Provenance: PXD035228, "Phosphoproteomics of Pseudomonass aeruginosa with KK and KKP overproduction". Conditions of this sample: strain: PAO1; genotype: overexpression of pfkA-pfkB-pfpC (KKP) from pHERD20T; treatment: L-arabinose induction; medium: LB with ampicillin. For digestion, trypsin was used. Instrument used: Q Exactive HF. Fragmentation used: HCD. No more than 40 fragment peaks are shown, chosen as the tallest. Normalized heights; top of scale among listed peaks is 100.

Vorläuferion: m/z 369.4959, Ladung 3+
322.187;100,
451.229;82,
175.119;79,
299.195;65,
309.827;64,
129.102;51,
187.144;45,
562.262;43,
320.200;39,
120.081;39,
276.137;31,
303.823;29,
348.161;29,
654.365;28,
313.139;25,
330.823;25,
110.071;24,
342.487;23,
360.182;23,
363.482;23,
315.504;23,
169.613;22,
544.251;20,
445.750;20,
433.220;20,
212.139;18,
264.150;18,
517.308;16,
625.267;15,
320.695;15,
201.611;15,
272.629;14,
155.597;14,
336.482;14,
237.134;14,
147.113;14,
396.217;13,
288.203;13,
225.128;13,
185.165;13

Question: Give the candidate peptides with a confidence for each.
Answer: {"M(ox)KT(ph)AQEFR": "95%"}

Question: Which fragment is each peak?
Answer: 120.08 imm F; 175.12 y1; 212.14 b2-CH4SO; 276.14 b2; 322.19 y2; 348.16 parent-CH4SO^3; 433.22 y3-H2O; 451.23 y3; 562.26 y4-NH3

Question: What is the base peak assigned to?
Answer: The signal at m/z 322.187 is annotated y2: the last 2 residues (FR), charge 1+.